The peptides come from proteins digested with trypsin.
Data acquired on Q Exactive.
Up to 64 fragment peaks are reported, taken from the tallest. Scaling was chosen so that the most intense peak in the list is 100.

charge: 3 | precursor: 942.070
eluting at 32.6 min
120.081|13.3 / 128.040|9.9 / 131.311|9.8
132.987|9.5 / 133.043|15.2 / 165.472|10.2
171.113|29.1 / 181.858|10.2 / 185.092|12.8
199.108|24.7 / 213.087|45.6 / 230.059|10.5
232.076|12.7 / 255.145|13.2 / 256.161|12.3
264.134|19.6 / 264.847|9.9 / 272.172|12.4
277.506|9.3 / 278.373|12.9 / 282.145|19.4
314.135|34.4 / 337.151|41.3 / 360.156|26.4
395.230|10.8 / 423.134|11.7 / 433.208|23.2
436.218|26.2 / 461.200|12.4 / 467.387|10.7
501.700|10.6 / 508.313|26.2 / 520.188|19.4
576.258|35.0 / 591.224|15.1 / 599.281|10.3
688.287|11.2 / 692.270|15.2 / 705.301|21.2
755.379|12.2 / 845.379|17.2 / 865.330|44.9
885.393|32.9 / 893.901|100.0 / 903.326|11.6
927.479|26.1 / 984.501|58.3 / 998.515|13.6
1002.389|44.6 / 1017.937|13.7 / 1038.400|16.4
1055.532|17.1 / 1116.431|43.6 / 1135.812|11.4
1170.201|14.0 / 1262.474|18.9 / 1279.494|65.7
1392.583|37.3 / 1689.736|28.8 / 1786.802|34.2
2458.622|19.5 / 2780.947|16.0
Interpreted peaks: y2 at 272.172 | y5 at 576.258 | y6 at 705.301 | y7 at 865.330 | y8 at 1002.389 | y8(2+) at 501.700 | y9 at 1116.431 | y10 at 1279.494 | y11 at 1392.583 | y14 at 1689.736 | y14(2+) at 845.379 | y15 at 1786.802 | y15(2+) at 893.901 | b2 at 199.108 | b3 at 314.135 | b4 at 461.200 | b6 at 692.270 | b9 at 1038.400 | y2-17 at 255.145 | y10-17 at 1262.474 | y11-17(2+) at 688.287 | y15-17(2+) at 885.393 | a2 at 171.113 | a4 at 433.208 | PS internal at 185.092 | PD internal at 213.087 | C(+57.02)A internal at 232.076 | PPS-18 internal at 264.134 | PPS internal at 282.145 | PDF internal at 360.156 | PPSL internal at 395.230 | DFC(+57.02) internal at 423.134 | PPSLI internal at 508.313 | PDFC(+57.02) internal at 520.188 | PDFC(+57.02)A internal at 591.224 | immonium F at 120.081 | immonium C(cam) at 133.043
Sequence: TPDFC(+57.02)AVSC(+57.02)PPSLIYNHC(+57.02)ESGC(+57.02)PR - 99%
Mods: carbamidomethylation on C5, carbamidomethylation on C9, carbamidomethylation on C18 and carbamidomethylation on C22; Molecular formula: C118H178N34O39S4; Calculated monoisotopic mass: 2823.1873 Da; Bond coverage: 14 of 23; Order taken from the database: T1-P2, C5-A6, V7-C9, P11-L13, S20-C22, P23-R24